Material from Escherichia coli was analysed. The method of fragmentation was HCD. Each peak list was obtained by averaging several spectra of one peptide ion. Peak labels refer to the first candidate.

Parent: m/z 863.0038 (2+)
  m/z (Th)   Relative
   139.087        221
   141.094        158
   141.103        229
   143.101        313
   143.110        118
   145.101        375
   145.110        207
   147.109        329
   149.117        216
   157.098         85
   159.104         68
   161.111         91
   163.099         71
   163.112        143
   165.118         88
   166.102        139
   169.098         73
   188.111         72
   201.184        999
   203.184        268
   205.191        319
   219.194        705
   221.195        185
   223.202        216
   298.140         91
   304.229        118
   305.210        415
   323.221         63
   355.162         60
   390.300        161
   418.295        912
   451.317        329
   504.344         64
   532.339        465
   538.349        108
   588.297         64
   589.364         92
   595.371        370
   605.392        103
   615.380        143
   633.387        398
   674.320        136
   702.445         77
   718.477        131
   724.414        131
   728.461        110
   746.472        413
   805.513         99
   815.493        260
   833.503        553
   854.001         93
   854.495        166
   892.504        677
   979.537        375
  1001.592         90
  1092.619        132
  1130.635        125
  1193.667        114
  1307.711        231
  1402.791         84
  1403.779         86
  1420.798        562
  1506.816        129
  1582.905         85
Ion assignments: 451.317 [y1 +K(itraq8)]; 538.349 [y2 +S]; 595.371 [y3 +G]; 724.414 [y4 +E]; 892.504 [y6 +PA]; 979.537 [y7 +S]; 1092.619 [y8 +L]; 1193.667 [y9 +T]; 1307.711 [y10 +N]; 418.295 [b1 +(itraq8)-L]; 532.339 [b2 +N]; 633.387 [b3 +T]; 746.472 [b4 +L]; 833.503 [b5 +S]; 1001.592 [b7 +PA]; 1130.635 [b8 +E]; 615.380 [b3-18]; 728.461 [b4-18]; 815.493 [b5-18]; 390.300 [a1]; 504.344 [a2]; 605.392 [a3]; 718.477 [a4]; 805.513 [a5]; 854.001 [precursor-18^2]; 854.495 [precursor-17^2]; 141.103 [int PA-28]; 169.098 [int PA]; 298.140 [int PAE]; 355.162 [int PAEG]; 305.210 [cleaved tag]
Sequence: (itraq8)-LNTLSPAEGSK(itraq8) (prob. 99%)
Mods: an iTRAQ 8-plex tag on the N-terminus and an iTRAQ 8-plex tag on K11
Formula: C61[13C]14H129N19[15N]2O24
Calculated monoisotopic mass: 1723.9930 Da